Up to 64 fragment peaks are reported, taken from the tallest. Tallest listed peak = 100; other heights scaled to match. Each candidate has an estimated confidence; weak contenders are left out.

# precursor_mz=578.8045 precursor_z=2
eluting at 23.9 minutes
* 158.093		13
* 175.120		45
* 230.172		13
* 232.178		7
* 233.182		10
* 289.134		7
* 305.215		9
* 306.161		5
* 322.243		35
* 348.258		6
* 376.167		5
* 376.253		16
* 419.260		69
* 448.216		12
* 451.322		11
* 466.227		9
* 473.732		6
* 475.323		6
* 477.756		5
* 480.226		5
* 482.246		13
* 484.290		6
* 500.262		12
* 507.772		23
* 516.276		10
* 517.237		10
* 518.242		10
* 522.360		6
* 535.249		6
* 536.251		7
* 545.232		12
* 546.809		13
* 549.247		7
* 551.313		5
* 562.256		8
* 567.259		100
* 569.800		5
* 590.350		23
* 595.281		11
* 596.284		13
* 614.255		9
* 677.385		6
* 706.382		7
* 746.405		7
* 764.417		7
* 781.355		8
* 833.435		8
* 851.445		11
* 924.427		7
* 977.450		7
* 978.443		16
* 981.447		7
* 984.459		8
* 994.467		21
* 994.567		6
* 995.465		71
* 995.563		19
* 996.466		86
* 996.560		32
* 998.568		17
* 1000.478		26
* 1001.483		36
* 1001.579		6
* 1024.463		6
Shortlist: {"[TMTpro]-AVDSSSMR": "99%"}
Modifications: a TMTpro tag on the N-terminus
Error: +5.7 ppm
Explained intensity: 29%
Backbone bonds with an ion: 7 of 7
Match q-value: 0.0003
Observed mass: 1155.594 Da
What each peak is: 158.09: y1-NH3, 175.12: y1, 289.13: y2-NH3, 305.22: whole tag, 306.16: y2, 348.26: a1, 376.17: y3-NH3, 376.25: b1, 475.32: b2, 480.23: y4, 549.25: y5-H2O, 567.26: y5, 569.80: prec-H2O++, 590.35: b3, 677.39: b4, 746.41: b5-H2O, 764.42: b5, 781.36: y7, 833.44: b6-H2O, 851.45: b6

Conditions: Organism(s): Mus musculus. Experimental condition: run type: fraction series; material: hippocampus; fraction: 27. The protease used was trypsin. These are HCD spectra acquired on Orbitrap Exploris 480.